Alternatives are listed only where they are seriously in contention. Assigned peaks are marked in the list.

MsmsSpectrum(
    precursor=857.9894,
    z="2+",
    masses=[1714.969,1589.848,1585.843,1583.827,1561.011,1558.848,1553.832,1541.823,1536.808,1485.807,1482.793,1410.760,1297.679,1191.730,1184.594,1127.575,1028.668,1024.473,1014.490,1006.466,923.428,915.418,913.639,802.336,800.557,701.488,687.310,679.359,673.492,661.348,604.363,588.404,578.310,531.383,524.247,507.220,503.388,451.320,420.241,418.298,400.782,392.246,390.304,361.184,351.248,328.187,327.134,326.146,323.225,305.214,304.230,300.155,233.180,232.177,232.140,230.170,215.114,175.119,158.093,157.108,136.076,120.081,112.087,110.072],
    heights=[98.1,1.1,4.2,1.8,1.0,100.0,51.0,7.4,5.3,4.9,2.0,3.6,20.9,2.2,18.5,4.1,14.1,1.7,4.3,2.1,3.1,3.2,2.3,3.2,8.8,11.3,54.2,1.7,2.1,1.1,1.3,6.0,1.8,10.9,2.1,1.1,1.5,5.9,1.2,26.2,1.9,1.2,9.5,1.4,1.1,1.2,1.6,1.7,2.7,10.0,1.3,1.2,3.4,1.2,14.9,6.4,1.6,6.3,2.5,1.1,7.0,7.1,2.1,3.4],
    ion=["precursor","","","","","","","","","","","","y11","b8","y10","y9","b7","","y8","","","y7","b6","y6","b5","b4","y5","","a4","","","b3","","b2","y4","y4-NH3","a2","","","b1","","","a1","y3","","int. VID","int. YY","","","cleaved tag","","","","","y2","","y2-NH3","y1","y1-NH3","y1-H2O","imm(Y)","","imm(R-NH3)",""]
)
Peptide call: (tmtpro)-LIGLVIDYYEGR (99%)
Modifications: a TMTpro tag on the N-terminus
Explained intensity: 60%
Bonds covered: 11 of 11
From protein: Lysophospholipid acyltransferase 5 (LPCAT3, A0A9F2PL48)
Taxon: Python bivittatus
Order not shown by the fragments: none

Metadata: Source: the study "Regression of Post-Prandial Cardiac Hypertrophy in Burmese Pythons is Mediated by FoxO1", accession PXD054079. Sampled organism(s): Python bivittatus. Sample conditions: material: heart ventricle tissue; mixed: pooled feeding timepoints (TMT multiplex). Digestion was done with trypsin. The peptides were measured on Q Exactive HF-X. The software merged each recognised isotope cluster into one peak at charge 1.